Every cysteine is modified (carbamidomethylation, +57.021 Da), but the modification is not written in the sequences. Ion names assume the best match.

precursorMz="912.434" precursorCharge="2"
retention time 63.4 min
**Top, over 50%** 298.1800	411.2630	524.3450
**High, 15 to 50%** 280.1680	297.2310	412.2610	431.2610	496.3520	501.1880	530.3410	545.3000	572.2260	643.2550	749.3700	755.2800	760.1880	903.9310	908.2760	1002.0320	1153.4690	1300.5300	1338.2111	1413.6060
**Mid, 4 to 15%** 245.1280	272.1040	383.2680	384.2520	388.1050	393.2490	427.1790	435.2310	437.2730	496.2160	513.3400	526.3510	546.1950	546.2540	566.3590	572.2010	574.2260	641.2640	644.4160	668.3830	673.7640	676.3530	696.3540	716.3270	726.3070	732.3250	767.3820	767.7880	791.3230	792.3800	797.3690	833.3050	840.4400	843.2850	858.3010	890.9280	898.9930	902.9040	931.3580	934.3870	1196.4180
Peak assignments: {"b5": 524.3450, "b4": 411.2630, "b3": 298.1800, "y11": 1300.5300, "y12": 1413.6060, "parent-NH3(2+)": 903.9310, "y10": 1153.4690, "y5": 545.3000, "y4": 431.2610, "b3-H2O": 280.1680, "a5": 496.3520, "a4": 383.2680, "b4-H2O": 393.2490, "y8-NH3": 934.3870, "y6": 676.3530}
Likeliest peptide: SPLIIFSDCDMNNAVK - 90%
PTMs: only the fixed ones
Elemental formula: C78H126N20O26S2
Cleavages seen: 7 of 15
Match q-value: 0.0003
Observed mass: 1822.853 Da
Residues whose order the peaks leave open: S1-L3, S7-D10, N13-K16

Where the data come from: Enzyme used for proteolysis: trypsin. Analysis was carried out on Q Exactive.